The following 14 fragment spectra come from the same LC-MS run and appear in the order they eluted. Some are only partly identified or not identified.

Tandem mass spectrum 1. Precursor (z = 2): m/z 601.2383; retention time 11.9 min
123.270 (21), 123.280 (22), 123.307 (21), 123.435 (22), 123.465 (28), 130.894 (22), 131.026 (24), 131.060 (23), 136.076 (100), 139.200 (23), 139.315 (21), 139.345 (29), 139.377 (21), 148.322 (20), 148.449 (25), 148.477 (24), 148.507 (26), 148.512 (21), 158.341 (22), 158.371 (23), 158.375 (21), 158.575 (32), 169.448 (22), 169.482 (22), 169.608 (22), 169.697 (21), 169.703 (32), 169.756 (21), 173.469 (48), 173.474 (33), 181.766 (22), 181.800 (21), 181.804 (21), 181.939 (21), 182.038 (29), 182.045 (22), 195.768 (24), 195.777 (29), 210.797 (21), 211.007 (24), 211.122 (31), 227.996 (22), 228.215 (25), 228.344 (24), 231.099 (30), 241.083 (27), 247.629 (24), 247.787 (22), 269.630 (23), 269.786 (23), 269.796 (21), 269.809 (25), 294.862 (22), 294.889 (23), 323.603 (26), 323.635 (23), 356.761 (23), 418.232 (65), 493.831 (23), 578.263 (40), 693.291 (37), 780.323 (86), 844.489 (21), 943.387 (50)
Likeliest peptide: EEYSDC[+57.0215]PSSK, probability 99%
Chemical formula: C48H72N12O22S
Error: +1.3 ppm
Measured neutral mass: 1200.462 Da
Labelled peaks:
ion	m/z
immonium Y	136.076
y7	780.323
y4	418.232
y8	943.387
y5	578.263
y6	693.291
a2	231.099
b2-18	241.083

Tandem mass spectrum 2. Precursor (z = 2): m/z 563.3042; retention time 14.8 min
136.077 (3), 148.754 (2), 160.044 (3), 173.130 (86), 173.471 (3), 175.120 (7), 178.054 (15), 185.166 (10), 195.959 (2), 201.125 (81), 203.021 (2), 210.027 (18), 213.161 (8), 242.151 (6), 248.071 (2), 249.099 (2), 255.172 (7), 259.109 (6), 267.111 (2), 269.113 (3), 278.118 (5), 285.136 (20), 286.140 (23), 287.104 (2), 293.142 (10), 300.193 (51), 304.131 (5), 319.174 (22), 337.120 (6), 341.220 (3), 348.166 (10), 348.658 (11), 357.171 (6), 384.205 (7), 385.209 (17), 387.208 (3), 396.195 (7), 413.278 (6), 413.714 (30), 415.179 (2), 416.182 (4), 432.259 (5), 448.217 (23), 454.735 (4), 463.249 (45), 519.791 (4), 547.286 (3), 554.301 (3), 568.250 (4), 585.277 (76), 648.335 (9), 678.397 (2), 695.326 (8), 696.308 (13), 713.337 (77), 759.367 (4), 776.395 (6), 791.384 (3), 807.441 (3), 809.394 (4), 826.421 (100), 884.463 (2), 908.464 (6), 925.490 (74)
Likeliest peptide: SIVLQHEGSR, probability 99%
Chemical formula: C47H80N16O16
Error: +0.0 ppm
Measured neutral mass: 1124.594 Da
Labelled peaks:
ion	m/z
y7	826.421
a2	173.130
b2	201.125
y6	713.337
y5	585.277
y8	925.490
b3	300.193
y8^2	463.249
y7^2	413.714
y4	448.217
y3	319.174
y6-17	696.308
y6-17^2	348.658
IV-28 internal	185.166
y6-18^2	348.166
y5^2	293.142
y6-18	695.326
IV internal	213.161
y1	175.120
b4	413.278
y8-17	908.464
LQ internal	242.151
y6^2	357.171
y8-17^2	454.735
y9^2	519.791
y7-17	809.394
y5-17	568.250
VLQ internal	341.220
b7	807.441
p-18^2	554.301
b6	678.397
HE-18 internal	249.099
HE internal	267.111

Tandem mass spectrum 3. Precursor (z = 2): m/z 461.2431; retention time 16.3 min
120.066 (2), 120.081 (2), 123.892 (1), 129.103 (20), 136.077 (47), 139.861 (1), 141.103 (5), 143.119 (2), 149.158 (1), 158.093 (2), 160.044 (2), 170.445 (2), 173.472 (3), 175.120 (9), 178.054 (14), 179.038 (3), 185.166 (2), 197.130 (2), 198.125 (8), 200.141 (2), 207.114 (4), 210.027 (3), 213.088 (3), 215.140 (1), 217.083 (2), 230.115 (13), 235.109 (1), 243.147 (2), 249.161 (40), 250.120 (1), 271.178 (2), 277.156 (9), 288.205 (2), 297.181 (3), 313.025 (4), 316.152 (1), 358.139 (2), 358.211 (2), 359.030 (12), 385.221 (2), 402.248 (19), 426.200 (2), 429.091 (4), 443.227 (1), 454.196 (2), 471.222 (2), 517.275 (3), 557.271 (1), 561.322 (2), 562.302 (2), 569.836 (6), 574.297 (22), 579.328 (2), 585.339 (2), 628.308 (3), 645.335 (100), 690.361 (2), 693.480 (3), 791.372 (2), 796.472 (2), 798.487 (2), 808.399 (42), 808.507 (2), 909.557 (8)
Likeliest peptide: IYAGDNLR, probability 99%
Chemical formula: C40H64N12O13
Error: +0.1 ppm
Measured neutral mass: 920.472 Da
Labelled peaks:
ion	m/z
y6	645.335
immonium Y	136.077
y7	808.399
a2	249.161
y5	574.297
y3	402.248
y1	175.120
b2	277.156
YA-28 internal	207.114
y6-17	628.308
y4	517.275
AGDN internal	358.139
y3-17	385.221
y2	288.205
y1-17	158.093
y2-17	271.178
y7-17	791.372
y5-17	557.271
YA internal	235.109

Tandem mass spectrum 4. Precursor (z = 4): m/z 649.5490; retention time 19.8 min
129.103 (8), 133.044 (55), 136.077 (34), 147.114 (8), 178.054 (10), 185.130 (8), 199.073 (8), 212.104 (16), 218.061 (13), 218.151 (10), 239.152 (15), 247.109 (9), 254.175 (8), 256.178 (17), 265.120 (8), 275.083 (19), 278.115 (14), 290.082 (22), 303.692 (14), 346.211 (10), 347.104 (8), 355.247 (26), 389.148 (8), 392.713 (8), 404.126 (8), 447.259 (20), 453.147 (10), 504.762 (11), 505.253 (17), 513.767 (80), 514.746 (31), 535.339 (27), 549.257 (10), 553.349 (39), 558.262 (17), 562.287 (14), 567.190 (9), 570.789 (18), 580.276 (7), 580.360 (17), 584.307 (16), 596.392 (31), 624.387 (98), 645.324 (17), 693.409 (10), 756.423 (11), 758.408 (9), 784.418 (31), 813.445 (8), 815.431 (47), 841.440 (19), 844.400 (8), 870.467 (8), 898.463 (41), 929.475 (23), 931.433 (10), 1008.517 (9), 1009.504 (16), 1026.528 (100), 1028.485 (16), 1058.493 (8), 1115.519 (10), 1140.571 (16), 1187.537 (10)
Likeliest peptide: no confident match
Measured neutral mass: 2594.167 Da

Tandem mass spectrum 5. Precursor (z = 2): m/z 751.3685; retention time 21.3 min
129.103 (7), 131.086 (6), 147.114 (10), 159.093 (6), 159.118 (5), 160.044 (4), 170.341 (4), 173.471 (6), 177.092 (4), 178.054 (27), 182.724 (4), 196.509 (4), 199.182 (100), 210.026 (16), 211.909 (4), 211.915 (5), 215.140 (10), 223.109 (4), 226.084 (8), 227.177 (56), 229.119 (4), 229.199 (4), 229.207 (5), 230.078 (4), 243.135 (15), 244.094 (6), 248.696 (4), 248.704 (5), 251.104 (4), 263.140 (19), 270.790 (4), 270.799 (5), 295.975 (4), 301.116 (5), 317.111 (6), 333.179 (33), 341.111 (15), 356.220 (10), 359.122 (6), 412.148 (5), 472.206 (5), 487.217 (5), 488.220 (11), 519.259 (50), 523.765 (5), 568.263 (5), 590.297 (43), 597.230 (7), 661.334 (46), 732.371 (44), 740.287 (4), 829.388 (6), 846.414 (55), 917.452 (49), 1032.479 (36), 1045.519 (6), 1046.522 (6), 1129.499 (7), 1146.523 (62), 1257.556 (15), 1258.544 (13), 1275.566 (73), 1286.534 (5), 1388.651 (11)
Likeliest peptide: ILENDANAAAWGEK, probability 99%
Chemical formula: C65H100N18O23
Error: +1.0 ppm
Measured neutral mass: 1500.722 Da
Labelled peaks:
ion	m/z
a2	199.182
y12	1275.566
y11	1146.523
b2	227.177
y8	846.414
y4	519.259
y9	917.452
y6	661.334
y7	732.371
y5	590.297
y10	1032.479
y3	333.179
y12-18	1257.556
END-18 internal	341.111
LE internal	243.135
y12-17	1258.544
y13	1388.651
y1	147.114
LE-28 internal	215.140
b3	356.220
EN-18 internal	226.084
y1-18	129.103
y11-17	1129.499
y8-17	829.388
END internal	359.122
immonium W	159.093
EN internal	244.094
b5-17	568.263
NDA internal	301.116
LEND internal	472.206
ND internal	230.078

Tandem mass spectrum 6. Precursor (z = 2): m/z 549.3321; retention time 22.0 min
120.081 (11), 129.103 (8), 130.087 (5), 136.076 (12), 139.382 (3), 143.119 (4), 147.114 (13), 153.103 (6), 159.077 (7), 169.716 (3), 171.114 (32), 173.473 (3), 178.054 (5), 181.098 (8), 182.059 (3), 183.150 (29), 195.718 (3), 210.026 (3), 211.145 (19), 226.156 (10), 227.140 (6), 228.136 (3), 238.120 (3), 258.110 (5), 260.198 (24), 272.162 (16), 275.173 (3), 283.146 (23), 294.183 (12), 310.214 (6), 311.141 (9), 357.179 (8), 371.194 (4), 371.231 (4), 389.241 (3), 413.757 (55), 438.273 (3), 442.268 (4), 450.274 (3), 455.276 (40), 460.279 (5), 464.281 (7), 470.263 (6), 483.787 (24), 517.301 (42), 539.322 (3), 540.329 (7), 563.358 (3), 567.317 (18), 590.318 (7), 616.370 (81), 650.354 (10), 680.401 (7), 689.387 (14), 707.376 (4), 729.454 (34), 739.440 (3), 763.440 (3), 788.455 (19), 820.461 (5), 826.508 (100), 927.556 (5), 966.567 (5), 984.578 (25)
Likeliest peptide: IGTPIVGAEIK, probability 99%
Chemical formula: C50H88N12O15
Error: +0.4 ppm
Measured neutral mass: 1096.650 Da
Labelled peaks:
ion	m/z
y8	826.508
y6	616.370
y8^2	413.757
y5	517.301
y9-18^2	455.276
y7	729.454
b2	171.114
PI-28 internal	183.150
y10	984.578
y2	260.198
y10-18^2	483.787
PI internal	211.145
PIVGAE internal	567.317
b3	272.162
y1	147.114
y1-18	129.103
VGAE internal	357.179
GT internal	159.077
y9^2	464.281
p-18^2	540.329
PIV internal	310.214
b2-18	153.103
y9	927.556
y10-18	966.567
b9-18	820.461
y4	460.279
GAE internal	258.110
y1-17	130.087
a2	143.119
GAEI internal	371.194
y4-18	442.268
y3-18	371.231
y3	389.241
VGA internal	228.136
b6-18	563.358
PIVGA internal	438.273

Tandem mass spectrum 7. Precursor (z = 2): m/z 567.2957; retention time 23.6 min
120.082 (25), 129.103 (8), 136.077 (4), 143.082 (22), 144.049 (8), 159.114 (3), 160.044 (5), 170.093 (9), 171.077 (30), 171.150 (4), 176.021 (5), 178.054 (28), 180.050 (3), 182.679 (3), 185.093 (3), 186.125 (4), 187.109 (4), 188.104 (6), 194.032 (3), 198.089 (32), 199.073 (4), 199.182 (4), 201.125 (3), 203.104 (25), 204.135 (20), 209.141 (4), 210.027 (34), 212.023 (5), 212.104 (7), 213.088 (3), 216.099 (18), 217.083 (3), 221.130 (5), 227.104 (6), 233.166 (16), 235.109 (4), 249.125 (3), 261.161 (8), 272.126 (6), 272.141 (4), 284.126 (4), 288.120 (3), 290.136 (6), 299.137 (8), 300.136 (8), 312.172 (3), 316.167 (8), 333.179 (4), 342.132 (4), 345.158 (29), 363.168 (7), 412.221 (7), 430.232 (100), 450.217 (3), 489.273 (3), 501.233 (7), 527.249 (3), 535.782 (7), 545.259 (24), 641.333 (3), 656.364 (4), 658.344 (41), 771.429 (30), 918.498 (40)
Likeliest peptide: [+57.0215]-GTFIIDPEGK, probability 70%; alternatively none of these, probability 30%
Measured neutral mass: 1132.577 Da
Labelled peaks:
ion	m/z
y4	430.232
y6	658.344
y8	918.498
b2-18	198.089
y7	771.429
b3-18	345.158
immonium F	120.082
y5	545.259
y2	204.135
b2	216.099
FI-28 internal	233.166
y1-18	129.103
FI internal	261.161
y4-18	412.221
b3	363.168
a2	188.104
PE internal	227.104
TF-28 internal	221.130
y2-18	186.125
y2-17	187.109
DPE internal	342.132
y3	333.179
PEG internal	284.126
TF internal	249.125
DP internal	213.088
DP-28 internal	185.093
FIID internal	489.273
y5-18	527.249

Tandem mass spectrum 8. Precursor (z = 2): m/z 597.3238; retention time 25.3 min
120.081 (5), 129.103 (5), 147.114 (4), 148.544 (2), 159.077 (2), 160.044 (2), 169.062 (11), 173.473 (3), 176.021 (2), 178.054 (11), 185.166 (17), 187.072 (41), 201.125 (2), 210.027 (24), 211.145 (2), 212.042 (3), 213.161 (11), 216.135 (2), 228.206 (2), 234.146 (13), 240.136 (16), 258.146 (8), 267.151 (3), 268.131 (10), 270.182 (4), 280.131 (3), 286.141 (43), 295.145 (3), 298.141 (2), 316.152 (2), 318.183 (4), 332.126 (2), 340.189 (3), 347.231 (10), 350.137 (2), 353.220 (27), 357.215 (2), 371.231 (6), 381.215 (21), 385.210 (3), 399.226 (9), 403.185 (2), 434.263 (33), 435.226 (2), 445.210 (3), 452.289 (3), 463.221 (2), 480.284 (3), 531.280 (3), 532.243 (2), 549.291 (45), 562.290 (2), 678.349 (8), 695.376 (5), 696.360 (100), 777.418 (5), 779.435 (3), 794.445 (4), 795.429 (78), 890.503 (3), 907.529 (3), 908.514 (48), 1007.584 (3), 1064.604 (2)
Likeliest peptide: EGVIVFN[+0.9840]SLSK, probability 99%
Chemical formula: C54H88N12O18
Error: -0.8 ppm
Measured neutral mass: 1192.633 Da
Labelled peaks:
ion	m/z
y6	696.360
y7	795.429
y8	908.514
y5	549.291
b3	286.141
b2	187.072
y4	434.263
b4-18	381.215
VI-28 internal	185.166
y2	234.146
b2-18	169.062
VI internal	213.161
b3-18	268.131
y3	347.231
b4	399.226
y6-18	678.349
a3	258.146
a4	371.231
immonium F	120.081
y1-18	129.103
y7-18	777.418
y1	147.114
GVI internal	270.182
b5-18	480.284
y8-18	890.503
y5-18	531.280
y9	1007.584
N[+0.9840]SL-18 internal	298.141
SL internal	201.125
y2-18	216.135
FN[+0.9840]SL internal	463.221
FN[+0.9840]S-18 internal	332.126
N[+0.9840]SL internal	316.152
FN[+0.9840]S internal	350.137
y10	1064.604
a2	159.077
N[+0.9840]SLS internal	403.185

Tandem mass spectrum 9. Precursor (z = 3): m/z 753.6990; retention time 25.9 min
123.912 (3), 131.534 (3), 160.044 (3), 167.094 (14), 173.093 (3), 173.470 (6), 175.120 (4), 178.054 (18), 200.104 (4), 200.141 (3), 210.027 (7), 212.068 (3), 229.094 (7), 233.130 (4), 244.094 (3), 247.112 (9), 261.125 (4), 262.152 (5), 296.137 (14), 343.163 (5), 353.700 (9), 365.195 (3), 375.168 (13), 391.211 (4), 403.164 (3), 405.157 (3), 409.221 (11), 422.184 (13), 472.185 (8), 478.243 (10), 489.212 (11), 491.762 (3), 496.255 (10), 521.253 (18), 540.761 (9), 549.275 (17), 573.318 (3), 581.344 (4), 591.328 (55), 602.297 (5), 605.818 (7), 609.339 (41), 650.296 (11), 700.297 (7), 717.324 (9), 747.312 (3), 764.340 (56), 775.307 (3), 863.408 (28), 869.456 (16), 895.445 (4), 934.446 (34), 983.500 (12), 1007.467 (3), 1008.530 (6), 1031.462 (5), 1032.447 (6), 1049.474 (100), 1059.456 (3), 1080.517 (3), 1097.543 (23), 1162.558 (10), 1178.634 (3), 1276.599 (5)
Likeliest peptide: H[+57.0215]TISLPYNNIDAVNEVC[+57.0215]SR, probability 40%; alternatively [+57.0215]-HTISLPYNNIDAVNEVC[+57.0215]SR, probability 30%; alternatively none of these, probability 30%
Measured neutral mass: 2258.075 Da
Labelled peaks under the best match:
ion	m/z
y9	1049.474
y6	764.340
b5-18	591.328
b5	609.339
y8	934.446
y7	863.408
b9	1097.543
y4	521.253
b9^2	549.275
b7	869.456
a1	167.094
b2	296.137
y3	422.184
PYN internal	375.168
b8	983.500
y5	650.296
PYNN internal	489.212
b3	409.221
y10	1162.558
b4	496.255
b4-18	478.243
b6^2	353.700
b9-17^2	540.761
PYNNID internal	717.324
b10^2	605.818
NN internal	229.094
y9-17	1032.447
NID internal	343.163
y9-18	1031.462
PYNNI internal	602.297
y11	1276.599
y2	262.152
a5	581.344
b3-18	391.211
PY internal	261.125
PY-28 internal	233.130
y1	175.120
y6-17	747.312
y3-17	405.157
b9-17	1080.517
NE internal	244.094

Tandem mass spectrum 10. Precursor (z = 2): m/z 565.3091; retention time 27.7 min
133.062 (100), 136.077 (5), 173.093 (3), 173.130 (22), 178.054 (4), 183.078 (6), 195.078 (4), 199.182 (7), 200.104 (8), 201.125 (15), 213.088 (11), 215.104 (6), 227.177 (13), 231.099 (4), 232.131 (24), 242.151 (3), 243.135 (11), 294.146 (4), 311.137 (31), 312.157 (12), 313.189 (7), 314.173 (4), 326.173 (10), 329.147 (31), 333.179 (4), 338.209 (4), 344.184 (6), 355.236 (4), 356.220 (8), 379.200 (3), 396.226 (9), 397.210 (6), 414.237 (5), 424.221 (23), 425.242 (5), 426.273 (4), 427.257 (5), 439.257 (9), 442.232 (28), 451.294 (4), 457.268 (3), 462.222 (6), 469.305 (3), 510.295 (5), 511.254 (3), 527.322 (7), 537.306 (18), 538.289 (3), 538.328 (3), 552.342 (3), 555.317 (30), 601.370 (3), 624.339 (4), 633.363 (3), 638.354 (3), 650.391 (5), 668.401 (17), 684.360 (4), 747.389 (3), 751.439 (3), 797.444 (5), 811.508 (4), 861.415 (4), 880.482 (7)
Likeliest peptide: EAQILLETVN, probability 99%
Chemical formula: C49H84N12O18
Error: +0.9 ppm
Measured neutral mass: 1128.604 Da
Labelled peaks:
ion	m/z
y1	133.062
b3	329.147
b3-18	311.137
b5	555.317
b4	442.232
y2	232.131
b4-18	424.221
TV-28 internal	173.130
b5-18	537.306
b6	668.401
TV internal	201.125
IL internal	227.177
ET-18 internal	213.088
LE internal	243.135
LET-18 internal	326.173
LLE internal	356.220
AQ internal	200.104
a5	527.322
AQI internal	313.189
b8-18	880.482
IL-28 internal	199.182
y4	462.222
y2-17	215.104
LET internal	344.184
b2-18	183.078
b6-18	650.391
b7	797.444
a4	414.237
AQIL internal	426.273
y3	333.179
ET internal	231.099
QIL internal	355.236
LLE-18 internal	338.209
QI internal	242.151
b5-17	538.289
ILLE internal	469.305
LLET internal	457.268
a2	173.093

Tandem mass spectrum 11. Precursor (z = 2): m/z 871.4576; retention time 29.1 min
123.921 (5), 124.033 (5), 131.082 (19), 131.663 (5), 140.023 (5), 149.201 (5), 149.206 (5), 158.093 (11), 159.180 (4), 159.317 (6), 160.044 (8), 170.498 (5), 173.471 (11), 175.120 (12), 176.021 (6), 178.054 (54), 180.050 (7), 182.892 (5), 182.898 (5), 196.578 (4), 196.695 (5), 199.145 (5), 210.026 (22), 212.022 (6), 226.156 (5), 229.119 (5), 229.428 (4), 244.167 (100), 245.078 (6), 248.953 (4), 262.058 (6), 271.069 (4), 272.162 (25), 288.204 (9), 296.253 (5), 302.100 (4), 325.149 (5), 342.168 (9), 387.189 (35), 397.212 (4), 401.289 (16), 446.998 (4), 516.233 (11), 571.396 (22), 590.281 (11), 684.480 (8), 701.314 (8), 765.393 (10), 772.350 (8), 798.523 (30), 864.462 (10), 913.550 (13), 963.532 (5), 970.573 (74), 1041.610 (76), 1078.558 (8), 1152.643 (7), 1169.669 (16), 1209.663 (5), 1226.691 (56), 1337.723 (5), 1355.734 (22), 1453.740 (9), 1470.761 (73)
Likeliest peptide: [+57.0215]-TLDEGQAGDNLGLLLR, probability 40%; alternatively none of these, probability 60%
Measured neutral mass: 1740.901 Da
Labelled peaks:
ion	m/z
a2	244.167
y10	1041.610
y9	970.573
y14	1470.761
y12	1226.691
b3	387.189
y7	798.523
b2	272.162
y13	1355.734
y5	571.396
a1	131.082
y11	1169.669
y3	401.289
y8	913.550
y1	175.120
b4	516.233
y1-17	158.093
y14-17	1453.740
y2	288.204
y6	684.480
b6	701.314
b7	772.350
y11-17	1152.643
DE internal	245.078
y13-18	1337.723
y12-17	1209.663
LD internal	229.119
DEG internal	302.100

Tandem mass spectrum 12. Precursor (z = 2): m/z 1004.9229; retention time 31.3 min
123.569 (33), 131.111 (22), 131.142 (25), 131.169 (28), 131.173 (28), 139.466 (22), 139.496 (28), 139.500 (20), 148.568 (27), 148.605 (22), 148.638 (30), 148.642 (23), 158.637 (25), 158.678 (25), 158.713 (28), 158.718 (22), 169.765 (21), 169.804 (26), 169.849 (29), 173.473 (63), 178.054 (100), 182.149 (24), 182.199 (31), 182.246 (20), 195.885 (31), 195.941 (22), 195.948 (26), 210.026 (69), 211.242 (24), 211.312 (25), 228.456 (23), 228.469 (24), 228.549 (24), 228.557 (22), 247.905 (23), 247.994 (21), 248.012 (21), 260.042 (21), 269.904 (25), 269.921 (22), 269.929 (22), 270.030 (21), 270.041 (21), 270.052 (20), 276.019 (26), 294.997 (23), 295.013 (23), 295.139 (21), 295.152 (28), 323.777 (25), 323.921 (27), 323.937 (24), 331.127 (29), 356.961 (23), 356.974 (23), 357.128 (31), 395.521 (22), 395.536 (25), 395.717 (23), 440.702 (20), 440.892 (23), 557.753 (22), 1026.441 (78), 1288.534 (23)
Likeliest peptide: TNDFATAFDPC[+57.0215]TYWDGK, probability 45%; alternatively none of these, probability 55%
Measured neutral mass: 2007.831 Da
Labelled peaks:
ion	m/z
y8	1026.441
b3	331.127
y10	1288.534

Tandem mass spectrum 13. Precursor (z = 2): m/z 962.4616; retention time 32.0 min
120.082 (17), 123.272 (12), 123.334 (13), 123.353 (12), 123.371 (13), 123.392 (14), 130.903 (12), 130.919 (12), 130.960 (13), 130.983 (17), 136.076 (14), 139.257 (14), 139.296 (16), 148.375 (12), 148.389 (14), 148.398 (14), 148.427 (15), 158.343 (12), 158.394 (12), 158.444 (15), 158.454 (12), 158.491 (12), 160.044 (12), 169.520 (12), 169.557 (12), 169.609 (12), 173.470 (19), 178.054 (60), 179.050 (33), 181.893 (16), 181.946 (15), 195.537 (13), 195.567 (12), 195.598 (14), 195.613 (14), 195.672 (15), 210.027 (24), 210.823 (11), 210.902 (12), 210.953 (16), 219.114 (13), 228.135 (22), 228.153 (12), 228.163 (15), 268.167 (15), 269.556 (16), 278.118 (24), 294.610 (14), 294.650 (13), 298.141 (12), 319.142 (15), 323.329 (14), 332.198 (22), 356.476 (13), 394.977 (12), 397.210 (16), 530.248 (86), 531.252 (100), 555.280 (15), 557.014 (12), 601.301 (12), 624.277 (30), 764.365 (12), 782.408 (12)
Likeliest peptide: VQPEASAVTPDGAFLYVC[+57.0215], probability 55%; alternatively none of these, probability 45%
Measured neutral mass: 1922.909 Da
Labelled peaks:
ion	m/z
y1	179.050
y2	278.118
b2	228.135
immonium F	120.082
immonium Y	136.076
b8	782.408

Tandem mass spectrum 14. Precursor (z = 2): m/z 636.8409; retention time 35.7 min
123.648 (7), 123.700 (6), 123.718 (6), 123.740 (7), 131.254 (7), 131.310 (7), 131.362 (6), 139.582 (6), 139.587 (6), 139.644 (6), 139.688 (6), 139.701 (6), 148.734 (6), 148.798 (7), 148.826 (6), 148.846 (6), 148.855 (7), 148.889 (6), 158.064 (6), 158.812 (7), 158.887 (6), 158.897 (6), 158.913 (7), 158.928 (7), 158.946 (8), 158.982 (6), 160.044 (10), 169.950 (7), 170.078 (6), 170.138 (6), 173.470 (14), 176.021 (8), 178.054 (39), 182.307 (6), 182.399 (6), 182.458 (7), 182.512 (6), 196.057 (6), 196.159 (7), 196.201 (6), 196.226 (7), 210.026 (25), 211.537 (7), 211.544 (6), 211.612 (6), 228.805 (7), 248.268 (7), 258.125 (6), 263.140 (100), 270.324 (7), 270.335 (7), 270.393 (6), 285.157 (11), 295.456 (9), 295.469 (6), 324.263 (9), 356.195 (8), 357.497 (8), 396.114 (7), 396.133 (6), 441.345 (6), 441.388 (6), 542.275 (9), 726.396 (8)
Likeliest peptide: VGQWAIAIGNPF, probability 60%; alternatively none of these, probability 40%
Measured neutral mass: 1271.667 Da
Labelled peaks:
ion	m/z
y2	263.140
b3	285.157
b5	542.275
AIGN internal	356.195
b7	726.396

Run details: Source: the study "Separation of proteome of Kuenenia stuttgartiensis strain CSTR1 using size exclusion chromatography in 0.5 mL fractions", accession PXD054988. organism=Candidatus Kuenenia stuttgartensis. Proteins were subjected to digestion with trypsin. Mass spectrometer: Orbitrap Fusion. Fragmentation method: HCD.